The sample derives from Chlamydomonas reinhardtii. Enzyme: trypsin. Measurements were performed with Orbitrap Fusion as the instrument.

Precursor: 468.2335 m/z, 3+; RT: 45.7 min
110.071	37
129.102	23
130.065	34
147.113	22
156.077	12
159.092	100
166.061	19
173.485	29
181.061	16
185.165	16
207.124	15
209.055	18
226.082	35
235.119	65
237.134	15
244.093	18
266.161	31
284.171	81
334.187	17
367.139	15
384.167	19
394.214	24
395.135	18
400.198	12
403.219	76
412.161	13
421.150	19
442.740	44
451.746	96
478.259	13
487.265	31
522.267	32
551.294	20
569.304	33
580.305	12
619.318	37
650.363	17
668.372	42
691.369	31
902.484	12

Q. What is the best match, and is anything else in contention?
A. ENWAPHVVADHK
ID confidence: very strong

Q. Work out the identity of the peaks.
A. Imm-H (110.071) | y1-H2O (129.102) | y1 (147.113) | Imm-W (159.092) | int. PH-CO (207.124) | b2-H2O (226.082) | int. PH (235.119) | int. HV (237.134) | b2 (244.093) | y2-H2O (266.161) | y2 (284.171) | int. PHV (334.187) | y7-H2O 2+ (394.214) | y7 2+ (403.219) | b3-H2O (412.161) | y8-H2O 2+ (442.740) | y8 2+ (451.746) | y9-H2O 2+ (478.259) | y9 2+ (487.265) | y5-H2O (551.294) | y5 (569.304) | y10 2+ (580.305) | int. PHVVAD (619.318) | y6-H2O (650.363) | y6 (668.372) | y8 (902.484)

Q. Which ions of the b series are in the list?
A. b2.

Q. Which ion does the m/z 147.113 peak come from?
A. m/z 147.113 corresponds to y1, i.e. the last residue (K), charge 1+.

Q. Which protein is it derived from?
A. DJ-1/PfpI domain-containing protein (CHLRE_01g004950v5, A8JFZ4), residues 195 to 206.

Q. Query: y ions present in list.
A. y1, y2, y5, y6, y7, y8, y9 and y10.